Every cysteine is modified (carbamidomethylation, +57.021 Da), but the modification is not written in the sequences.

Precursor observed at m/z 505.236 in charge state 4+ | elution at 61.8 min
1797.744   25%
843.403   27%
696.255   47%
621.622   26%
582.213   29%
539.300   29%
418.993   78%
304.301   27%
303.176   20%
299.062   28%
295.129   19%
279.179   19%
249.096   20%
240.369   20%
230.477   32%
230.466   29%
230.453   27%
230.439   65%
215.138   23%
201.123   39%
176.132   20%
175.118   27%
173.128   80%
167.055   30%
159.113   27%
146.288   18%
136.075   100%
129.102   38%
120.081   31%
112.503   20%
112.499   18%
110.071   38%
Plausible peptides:
1. DAHEENPESILDEHVQR - very likely, 90%
Modified residues: none | Chemical formula: C83H128N26O33 | Calculated monoisotopic mass: 2016.9137 Da | Matched intensity: 18% | Protein match: Axin-1 (AXIN1, O15169) | Protein positions: 461-477 | Protein's organism: Homo sapiens | Order taken from the database: D1-E5, P7-E13, H14-V15
Ions assigned: Imm-H at 110.07, y1 at 175.12, y2 at 303.18, y4 at 539.30, b5 at 582.21, b6 at 696.26

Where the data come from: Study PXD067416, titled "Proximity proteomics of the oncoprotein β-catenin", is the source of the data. Origin (species): Homo sapiens. Sample conditions: strain: HEK293T; material: cells, streptavidin pull-down of biotinylated proteins; treatment: biotin; dose: 500 µM biotin; time: 0.5 h biotin labelling; medium: DMEM with 10% fetal bovine serum. The protease here was trypsin. The spectra come from LTQ Orbitrap Velos, and fragmentation was by HCD.